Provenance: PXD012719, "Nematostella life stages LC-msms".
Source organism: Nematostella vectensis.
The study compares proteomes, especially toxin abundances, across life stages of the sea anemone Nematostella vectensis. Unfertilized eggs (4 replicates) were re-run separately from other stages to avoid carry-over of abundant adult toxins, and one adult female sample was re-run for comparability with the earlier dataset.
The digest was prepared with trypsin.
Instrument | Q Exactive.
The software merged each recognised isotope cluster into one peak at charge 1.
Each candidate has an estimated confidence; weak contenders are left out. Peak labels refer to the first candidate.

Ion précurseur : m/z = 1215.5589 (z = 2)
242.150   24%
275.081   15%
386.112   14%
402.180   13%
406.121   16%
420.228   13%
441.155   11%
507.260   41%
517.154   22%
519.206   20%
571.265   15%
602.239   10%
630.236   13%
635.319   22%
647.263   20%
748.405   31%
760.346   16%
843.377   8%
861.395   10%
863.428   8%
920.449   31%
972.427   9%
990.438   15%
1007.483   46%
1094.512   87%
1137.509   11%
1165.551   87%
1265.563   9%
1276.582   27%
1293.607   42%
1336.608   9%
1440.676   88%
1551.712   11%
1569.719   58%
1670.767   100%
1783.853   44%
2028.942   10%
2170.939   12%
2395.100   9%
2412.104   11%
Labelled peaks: y3 = 420.228, y4 = 507.260, y5 = 635.319, y6 = 748.405, y7 = 863.428, y8 = 920.449, y9 = 1007.483, y10 = 1094.512, y11 = 1165.551, y12 = 1293.607, y13 = 1440.676, y14 = 1569.719, y15 = 1670.767, y16 = 1783.853, y19 = 2028.942, b2 = 242.150, b3 = 402.180, b6 = 647.263, b7 = 760.346, b8 = 861.395, b9 = 990.438, b10 = 1137.509, b11 = 1265.563, b12 = 1336.608, y12-NH3 = 1276.582, y14-H2O = 1551.712, b6-NH3 = 630.236, b8-H2O = 843.377, b9-H2O = 972.427, int. C[Carbamidomethyl]GG = 275.081, int. C[Carbamidomethyl]GGM = 406.121
Match: LQC[Carbamidomethyl]GGMLTEFQASSGDLQSC[Carbamidomethyl]LK - 99%
Formula: C100H164N28O36S3; Monoisotopic mass: 2429.1025 Da; Matched intensity: 88%; Bonds covered: 16 of 21; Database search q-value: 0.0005; Residues the ladder does not order: L1-Q2, G4-M6, C20-K22